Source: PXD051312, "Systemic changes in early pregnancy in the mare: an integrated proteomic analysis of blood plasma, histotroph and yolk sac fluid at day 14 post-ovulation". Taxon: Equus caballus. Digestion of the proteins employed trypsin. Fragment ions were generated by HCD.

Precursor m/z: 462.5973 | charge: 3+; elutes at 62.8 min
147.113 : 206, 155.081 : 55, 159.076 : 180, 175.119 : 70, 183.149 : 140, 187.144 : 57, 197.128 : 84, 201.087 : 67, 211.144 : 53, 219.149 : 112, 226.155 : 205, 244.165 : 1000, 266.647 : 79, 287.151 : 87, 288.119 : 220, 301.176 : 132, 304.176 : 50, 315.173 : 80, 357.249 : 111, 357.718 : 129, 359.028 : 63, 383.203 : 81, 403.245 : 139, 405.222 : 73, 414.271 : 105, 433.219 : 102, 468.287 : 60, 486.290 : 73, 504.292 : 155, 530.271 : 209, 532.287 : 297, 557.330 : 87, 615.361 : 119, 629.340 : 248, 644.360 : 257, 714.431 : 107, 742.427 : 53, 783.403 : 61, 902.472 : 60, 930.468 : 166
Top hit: VFREPLSAELPK (0.99)
Modified residues: none | Theoretical neutral mass: 1384.7715 Da | Share of listed intensity explained: 77% | Bond coverage: 9 of 11 | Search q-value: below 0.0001 | Organism: Equus caballus | Precursor neutral mass: 1384.770 Da
Identified fragments: {"y2": 244.17, "b4": 532.29, "y6": 644.36, "b5": 629.34, "internal SAE": 288.12, "internal FREP": 530.27, "y1": 147.11, "y2-H2O": 226.16, "internal SA": 159.08, "a4": 504.29, "internal PL-CO": 183.15, "b3": 403.25, "a2": 219.15, "y3": 357.25, "a6": 714.43, "internal FRE": 433.22, "y5": 557.33, "internal REP": 383.20, "b5++": 315.17, "b4++": 266.65, "y4": 486.29, "internal AE": 201.09, "b6": 742.43, "internal PL": 211.14, "internal FR": 304.18}